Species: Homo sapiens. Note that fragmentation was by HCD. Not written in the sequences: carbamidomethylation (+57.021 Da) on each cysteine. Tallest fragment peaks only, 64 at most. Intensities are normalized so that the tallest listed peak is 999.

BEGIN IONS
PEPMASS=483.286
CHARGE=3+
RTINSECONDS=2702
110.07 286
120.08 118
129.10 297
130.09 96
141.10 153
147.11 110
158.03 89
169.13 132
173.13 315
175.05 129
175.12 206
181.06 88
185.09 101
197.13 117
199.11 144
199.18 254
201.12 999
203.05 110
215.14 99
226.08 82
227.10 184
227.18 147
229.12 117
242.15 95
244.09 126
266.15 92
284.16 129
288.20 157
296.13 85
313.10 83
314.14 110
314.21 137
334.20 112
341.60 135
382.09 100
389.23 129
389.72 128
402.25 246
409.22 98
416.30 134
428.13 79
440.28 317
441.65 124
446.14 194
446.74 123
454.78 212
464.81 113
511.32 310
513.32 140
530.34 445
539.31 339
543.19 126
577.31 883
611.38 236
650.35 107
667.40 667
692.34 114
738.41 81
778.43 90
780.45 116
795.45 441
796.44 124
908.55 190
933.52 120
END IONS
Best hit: PESLLLQHNLRK - confident, 99%
Modifications: none | Elemental formula: C64H110N20O18 | Intensity explained: 34% | From protein: Signal transducer and activator of transcription 2 (STAT2, P52630) | Protein positions: 78-89 | Precursor neutral mass: 1446.836 Da
Peak identities: 147.11 = y1 +K, 416.30 = y3 +LR, 530.34 = y4 +N, 667.40 = y5 +H, 334.20 = y5++, 908.55 = y7 +LQ, 454.78 = y7++, 511.32 = y8++ +L, 611.38 = y10++ +SL, 227.10 = b2 +PE, 314.14 = b3 +S, 129.10 = y1-H2O, 130.09 = y1-NH3, 513.32 = y4-NH3, 778.43 = y6-NH3, 389.72 = y6-NH3++, 296.13 = b3-H2O, 199.11 = a2, 314.21 = int(SLL), 110.07 = imm. H